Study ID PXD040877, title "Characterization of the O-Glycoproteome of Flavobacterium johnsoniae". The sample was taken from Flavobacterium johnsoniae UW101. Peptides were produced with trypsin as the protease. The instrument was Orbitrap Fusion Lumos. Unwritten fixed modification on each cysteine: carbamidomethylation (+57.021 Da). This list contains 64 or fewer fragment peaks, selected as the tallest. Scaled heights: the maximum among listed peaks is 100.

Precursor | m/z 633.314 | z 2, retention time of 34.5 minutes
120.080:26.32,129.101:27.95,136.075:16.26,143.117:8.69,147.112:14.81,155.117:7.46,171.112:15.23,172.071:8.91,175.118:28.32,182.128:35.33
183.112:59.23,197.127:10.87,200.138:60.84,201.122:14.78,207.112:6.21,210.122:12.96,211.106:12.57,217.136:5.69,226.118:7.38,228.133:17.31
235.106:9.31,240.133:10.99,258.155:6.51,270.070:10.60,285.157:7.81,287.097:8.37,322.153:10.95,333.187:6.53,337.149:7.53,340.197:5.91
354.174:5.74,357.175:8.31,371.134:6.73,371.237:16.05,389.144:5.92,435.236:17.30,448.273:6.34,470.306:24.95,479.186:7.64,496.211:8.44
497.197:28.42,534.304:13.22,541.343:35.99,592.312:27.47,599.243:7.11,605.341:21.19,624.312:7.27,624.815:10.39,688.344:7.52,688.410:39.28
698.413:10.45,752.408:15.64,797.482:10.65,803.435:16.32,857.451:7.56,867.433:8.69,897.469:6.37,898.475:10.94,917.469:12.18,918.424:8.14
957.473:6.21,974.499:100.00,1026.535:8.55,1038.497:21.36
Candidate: QVGNDFAVIM(ox)R - very strong
PTMs: oxidation on M10
Elemental formula: C54H88N16O17S
Intensity explained: 56%
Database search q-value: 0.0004
Species: Flavobacterium johnsoniae
Precursor neutral mass: 1264.613 Da
Ion assignments: 120.080 = imm. F, 175.118 = y1, 200.138 = a2, 210.122 = b2-H2O, 211.106 = b2-NH3, 228.133 = b2, 258.155 = y2-CH4SO, 285.157 = b3, 287.097 = internal-GND, 322.153 = y2, 371.237 = y3-CH4SO, 435.236 = y3, 470.306 = y4-CH4SO, 496.211 = b5-H2O, 497.197 = b5-NH3, 534.304 = y4, 541.343 = y5-CH4SO, 605.341 = y5, 624.312 = prec-H2O^2+, 624.815 = prec-H2O^2+ 13C, 688.410 = y6-CH4SO, 752.408 = y6, 803.435 = y7-CH4SO, 867.433 = y7, 974.499 = y9-CH4SO, 1038.497 = y9